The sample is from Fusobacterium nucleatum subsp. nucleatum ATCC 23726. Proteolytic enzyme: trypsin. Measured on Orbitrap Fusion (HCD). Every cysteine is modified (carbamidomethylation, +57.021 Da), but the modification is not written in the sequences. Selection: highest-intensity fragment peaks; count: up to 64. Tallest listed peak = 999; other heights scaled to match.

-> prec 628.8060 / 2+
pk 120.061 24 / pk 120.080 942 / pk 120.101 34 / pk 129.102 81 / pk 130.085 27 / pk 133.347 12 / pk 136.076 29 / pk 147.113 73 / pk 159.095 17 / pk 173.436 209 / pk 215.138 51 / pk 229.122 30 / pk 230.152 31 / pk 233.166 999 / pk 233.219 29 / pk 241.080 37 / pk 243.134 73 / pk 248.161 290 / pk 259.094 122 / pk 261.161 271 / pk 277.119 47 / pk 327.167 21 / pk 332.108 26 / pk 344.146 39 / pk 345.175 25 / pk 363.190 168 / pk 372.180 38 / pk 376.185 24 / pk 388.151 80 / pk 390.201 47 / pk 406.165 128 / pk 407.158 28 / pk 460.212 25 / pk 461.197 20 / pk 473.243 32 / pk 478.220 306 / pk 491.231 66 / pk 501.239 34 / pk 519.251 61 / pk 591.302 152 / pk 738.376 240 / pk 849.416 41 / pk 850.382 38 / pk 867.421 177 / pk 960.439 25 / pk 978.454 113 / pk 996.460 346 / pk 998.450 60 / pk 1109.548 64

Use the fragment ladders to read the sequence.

Precursor (2+) at m/z 628.8060: neutral mass 1255.597 Da.

In the y series, reading runs from the C-terminus and begins at water plus a proton (19.018):
y1 147.113: +128.095 = K
y2 248.161: +101.048 = T
y3 363.190: +115.029 = D
y4 478.220: +115.030 = D
y5 591.302: +113.082 = L/I
y6 738.376: +147.074 = F
y7 867.421: +129.045 = E
y8 996.460: +129.039 = E
y9 1109.548: +113.088 = L/I
MH+ - last y ion: 147.06 = F

The b series goes from the N-terminus, and its starting value is a proton (1.007):
b2 261.161: +260.154 = a gap that could be F + L/I
b3 390.201: +129.040 = E
b4 519.251: +129.050 = E

Result: FLEEFIDDTK, 1255.597 Da (calculated). Telling L from I takes more than these masses.

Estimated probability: 99%
Assigned peaks: 120.08 [imm F], 129.10 [y1-H2O], 130.09 [y1-NH3], 147.11 [y1], 229.12 [ID internal], 230.15 [y2-H2O], 233.17 [a2], 243.13 [LE internal], 248.16 [y2], 259.09 [EE internal], 261.16 [b2], 277.12 [EF internal], 344.15 [IDD internal], 345.18 [y3-H2O], 363.19 [y3], 372.18 [LEE internal], 388.15 [EEF-H2O internal], 390.20 [b3], 406.17 [EEF internal], 460.21 [y4-H2O], 461.20 [y4-NH3], 478.22 [y4], 501.24 [b4-H2O], 519.25 [b4], 591.30 [y5], 738.38 [y6], 849.42 [y7-H2O], 850.38 [y7-NH3], 867.42 [y7], 978.45 [y8-H2O], 996.46 [y8], 1109.55 [y9]